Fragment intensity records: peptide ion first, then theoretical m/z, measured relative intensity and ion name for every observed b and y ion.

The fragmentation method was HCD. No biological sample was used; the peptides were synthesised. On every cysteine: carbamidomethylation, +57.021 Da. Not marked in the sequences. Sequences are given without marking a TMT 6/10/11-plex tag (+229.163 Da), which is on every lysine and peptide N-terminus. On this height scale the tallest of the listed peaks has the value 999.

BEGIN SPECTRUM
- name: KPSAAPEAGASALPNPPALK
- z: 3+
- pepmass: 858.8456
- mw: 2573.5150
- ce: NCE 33
mass;intensity;ion
329.228;130;y4²⁺
376.276;182;y1
377.755;999;y5²⁺
421.779;39;b4²⁺
457.297;143;b5²⁺
483.303;78;y7²⁺
489.360;104;y2
539.845;26;y8²⁺
560.397;91;y3
570.345;208;b7²⁺
587.428;234;b1
605.863;195;b8²⁺
634.374;324;b9²⁺
657.450;311;y4
669.893;506;b10²⁺
713.409;649;b11²⁺
748.927;519;b12²⁺
754.502;921;y5
805.469;298;b13²⁺
842.550;52;b4
868.545;78;y6
913.587;221;b5
965.598;714;y7
1236.751;26;y10
1496.847;104;b12
1609.931;78;b13
END SPECTRUM

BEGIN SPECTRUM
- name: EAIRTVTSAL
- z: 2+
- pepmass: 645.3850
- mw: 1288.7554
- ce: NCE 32
mass;intensity;ion
132.102;140;y1
203.139;220;y2
290.171;60;y3
359.213;290;b1
391.219;70;y4
400.745;140;b5²⁺
430.250;110;b2
450.279;130;b6²⁺
500.803;210;b7²⁺
543.334;120;b3
544.319;450;b8²⁺
579.838;999;b9²⁺
699.435;30;b4
747.436;60;y7
860.520;60;y8
899.551;30;b6
931.557;230;y9
1000.599;60;b7
1087.631;50;b8
1158.668;40;b9
END SPECTRUM

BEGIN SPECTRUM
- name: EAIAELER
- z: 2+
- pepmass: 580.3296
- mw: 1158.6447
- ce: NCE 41
mass;intensity;ion
175.119;999;y1
304.162;70;y2
359.213;370;b1
417.246;350;y3
430.250;509;b2
543.334;609;b3
546.288;50;y4
614.371;639;b4
617.325;150;y5
730.409;110;y6
743.414;949;b5
801.446;330;y7
856.498;150;b6
985.540;120;b7
END SPECTRUM